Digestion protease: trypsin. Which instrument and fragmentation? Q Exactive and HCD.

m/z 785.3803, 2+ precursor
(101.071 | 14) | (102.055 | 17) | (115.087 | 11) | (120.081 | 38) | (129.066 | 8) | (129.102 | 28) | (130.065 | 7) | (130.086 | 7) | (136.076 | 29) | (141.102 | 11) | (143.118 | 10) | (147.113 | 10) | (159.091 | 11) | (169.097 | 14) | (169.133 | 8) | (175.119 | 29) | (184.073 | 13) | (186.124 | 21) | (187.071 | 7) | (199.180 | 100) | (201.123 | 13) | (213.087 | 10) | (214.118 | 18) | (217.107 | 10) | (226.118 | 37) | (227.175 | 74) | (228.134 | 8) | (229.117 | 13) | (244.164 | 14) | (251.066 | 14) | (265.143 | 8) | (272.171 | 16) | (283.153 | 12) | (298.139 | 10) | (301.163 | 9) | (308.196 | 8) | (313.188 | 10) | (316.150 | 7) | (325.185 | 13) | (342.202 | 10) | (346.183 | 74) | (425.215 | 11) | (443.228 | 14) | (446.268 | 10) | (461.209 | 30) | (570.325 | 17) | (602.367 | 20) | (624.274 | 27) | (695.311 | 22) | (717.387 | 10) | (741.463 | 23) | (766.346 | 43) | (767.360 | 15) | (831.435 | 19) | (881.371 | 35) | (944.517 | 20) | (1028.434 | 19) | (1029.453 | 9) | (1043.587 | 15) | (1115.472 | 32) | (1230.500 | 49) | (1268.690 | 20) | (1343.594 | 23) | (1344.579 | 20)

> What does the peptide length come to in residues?
The peptide is 14 residues long.

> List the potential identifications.
LLIDSFDAAYN(deam)GNR (99%)

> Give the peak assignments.
175.119  y1+
346.183  y3+
461.209  y4+
624.274  y5+
695.311  y6+
766.346  y7+
881.371  y8+
1028.434  y9+
1115.472  y10+
1230.500  y11+
1343.594  y12+
227.175  b2+
199.180  a2+
187.071  internal DA
201.123  internal ID-CO
229.117  internal ID
298.139  internal IDS-H2O
316.150  internal IDS
342.202  internal LID
120.081  immonium F
136.076  immonium Y

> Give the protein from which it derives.
NodB homology domain-containing protein (D9Q98_009940, A0A9D4YSN3), residues 253 to 266.

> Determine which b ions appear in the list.
b2.